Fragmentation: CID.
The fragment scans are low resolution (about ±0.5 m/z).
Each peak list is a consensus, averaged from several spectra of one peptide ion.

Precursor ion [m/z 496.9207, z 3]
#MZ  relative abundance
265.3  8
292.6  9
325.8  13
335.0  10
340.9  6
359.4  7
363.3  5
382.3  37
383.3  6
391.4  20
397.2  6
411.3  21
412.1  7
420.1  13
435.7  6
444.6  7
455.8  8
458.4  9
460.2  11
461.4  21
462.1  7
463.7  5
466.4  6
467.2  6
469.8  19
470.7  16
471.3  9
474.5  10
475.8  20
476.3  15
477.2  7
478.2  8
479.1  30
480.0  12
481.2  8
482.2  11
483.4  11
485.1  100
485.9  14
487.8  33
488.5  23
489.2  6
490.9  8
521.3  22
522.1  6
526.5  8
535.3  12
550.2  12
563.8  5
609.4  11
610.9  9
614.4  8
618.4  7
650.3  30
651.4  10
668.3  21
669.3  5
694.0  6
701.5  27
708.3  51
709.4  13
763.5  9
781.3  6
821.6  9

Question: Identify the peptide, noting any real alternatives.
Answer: LHSGDVVIM(ox)TGTSR - 99%

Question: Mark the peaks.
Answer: y3 (363.3), y7-18(2+) (382.3), y7(2+) (391.4), b8(2+) (411.3), y4 (420.1), b9(2+) (485.1), y5 (521.3), b10(2+) (535.3), b11(2+) (563.8), b6 (609.4), b12(2+) (614.4), y6-18 (650.3), y6-18 13C (651.4), y6 (668.3), y6 13C (669.3), b7 (708.3), b7 13C (709.4), y7 (781.3), b8 (821.6)

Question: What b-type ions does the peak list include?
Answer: b6, b7, b8, b9, b10, b11 and b12.

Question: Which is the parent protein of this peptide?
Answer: tRNA demethylase abh1 (abh1, O60066), residues 244 to 257.

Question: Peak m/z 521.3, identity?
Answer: m/z: 521.3 | Ion: y5 | Description: the last 5 residues (TGTSR), charge 1+

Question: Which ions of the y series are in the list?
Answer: y3, y4, y5, y6 and y7.